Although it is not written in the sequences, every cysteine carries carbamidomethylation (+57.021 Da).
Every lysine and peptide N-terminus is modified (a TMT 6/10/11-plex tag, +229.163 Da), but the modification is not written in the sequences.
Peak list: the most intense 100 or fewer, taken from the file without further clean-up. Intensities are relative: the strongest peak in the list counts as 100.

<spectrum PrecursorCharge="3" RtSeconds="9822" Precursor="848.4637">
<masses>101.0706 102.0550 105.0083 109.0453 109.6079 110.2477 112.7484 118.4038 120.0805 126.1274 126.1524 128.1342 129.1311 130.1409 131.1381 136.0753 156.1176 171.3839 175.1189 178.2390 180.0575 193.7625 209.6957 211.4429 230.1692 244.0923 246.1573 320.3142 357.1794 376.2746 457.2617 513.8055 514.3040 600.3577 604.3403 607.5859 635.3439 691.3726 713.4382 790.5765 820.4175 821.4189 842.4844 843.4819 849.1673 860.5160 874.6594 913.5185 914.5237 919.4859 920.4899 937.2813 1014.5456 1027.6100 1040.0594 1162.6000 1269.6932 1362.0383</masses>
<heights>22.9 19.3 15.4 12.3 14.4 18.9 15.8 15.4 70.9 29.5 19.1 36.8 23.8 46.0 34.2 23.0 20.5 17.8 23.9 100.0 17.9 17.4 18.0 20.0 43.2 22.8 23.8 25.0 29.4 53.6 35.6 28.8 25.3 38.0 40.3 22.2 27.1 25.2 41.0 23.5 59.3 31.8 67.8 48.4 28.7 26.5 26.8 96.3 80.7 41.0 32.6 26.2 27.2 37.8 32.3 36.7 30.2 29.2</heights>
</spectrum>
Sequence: EQLLEAIQDLELVESGSLTAR
Chance of being right: 0.99
Elemental formula: C107[13C]4H188N27[15N]O39; Calculated mass: 2542.3693 Da; Matched intensity: 50%; From protein: U8 snoRNA-decapping enzyme (NUDT16, A0ABI7ZD74); Taxon: Felis catus; Observed mass: 2542.369 Da
Assignments:
101.0706,imm Q
102.0550,imm E
126.1274,tag reporter
128.1342,tag reporter
129.1311,tag reporter
130.1409,tag reporter
131.1381,tag reporter
175.1189,y1
230.1692,cleaved tag
246.1573,y2
357.1794,int IQD
600.3577,b3
604.3403,y6
691.3726,y7
713.4382,b4
820.4175,y8
821.4189,y8 isotope
842.4844,b5
843.4819,b5 isotope
913.5185,b6
914.5237,b6 isotope
919.4859,y9
920.4899,y9 isotope
1269.6932,b9

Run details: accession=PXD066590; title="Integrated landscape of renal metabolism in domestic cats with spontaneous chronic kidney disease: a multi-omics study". In terms of species, the sample is from Felis catus. Sample conditions: material: kidney medulla. Digested with trypsin. Analysis was carried out on Orbitrap Fusion Lumos.